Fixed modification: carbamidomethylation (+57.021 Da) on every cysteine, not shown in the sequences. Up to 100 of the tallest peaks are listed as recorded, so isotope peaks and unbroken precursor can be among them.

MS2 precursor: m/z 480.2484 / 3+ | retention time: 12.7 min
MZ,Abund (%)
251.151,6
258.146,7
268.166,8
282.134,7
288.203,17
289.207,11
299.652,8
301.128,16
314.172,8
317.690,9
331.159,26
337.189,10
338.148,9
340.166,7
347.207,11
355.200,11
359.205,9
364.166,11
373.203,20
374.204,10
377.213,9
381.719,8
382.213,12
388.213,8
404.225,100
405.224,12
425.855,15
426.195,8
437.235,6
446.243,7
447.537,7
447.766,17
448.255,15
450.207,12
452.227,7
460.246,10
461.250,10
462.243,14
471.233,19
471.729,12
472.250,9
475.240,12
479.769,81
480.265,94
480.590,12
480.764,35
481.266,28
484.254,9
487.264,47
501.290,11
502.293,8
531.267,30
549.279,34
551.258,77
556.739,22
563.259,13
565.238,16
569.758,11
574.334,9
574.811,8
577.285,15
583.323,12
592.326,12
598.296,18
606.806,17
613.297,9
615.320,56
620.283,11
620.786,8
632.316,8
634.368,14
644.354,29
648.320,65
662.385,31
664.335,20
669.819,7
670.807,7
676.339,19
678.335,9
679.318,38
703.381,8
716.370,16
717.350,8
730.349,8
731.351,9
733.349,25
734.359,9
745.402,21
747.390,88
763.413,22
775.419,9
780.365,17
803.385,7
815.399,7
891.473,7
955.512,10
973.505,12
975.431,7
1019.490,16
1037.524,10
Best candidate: HEAPQLVMEKEK
Posterior probability: 0.85
Theoretical neutral mass: 1437.7286 Da
Intensity explained: 9%
Backbone bonds with an ion: 4 of 11
Peak annotations: 258.146 y2-H2O; 282.134 b5 2+; 338.148 b3; 373.203 y6-H2O 2+; 382.213 y6 2+; 388.213 b7 2+; 563.259 b5; 664.335 y5; 676.339 b6; 745.402 y6-H2O; 763.413 y6; 775.419 b7
Another precursor seems to contribute: DVVAEATEK, charge 2, m/z 481.24; its peaks: 314.172 b3; 577.285 y5; 648.320 y6; 747.390 y7

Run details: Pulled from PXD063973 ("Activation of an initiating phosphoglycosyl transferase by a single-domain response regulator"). The specimen is from Myxococcus xanthus DK 1622. Sample conditions: strain: DK1622 background; material: cells. Digest: trypsin. MS2 spectra: HCD, acquired on Orbitrap Exploris 480.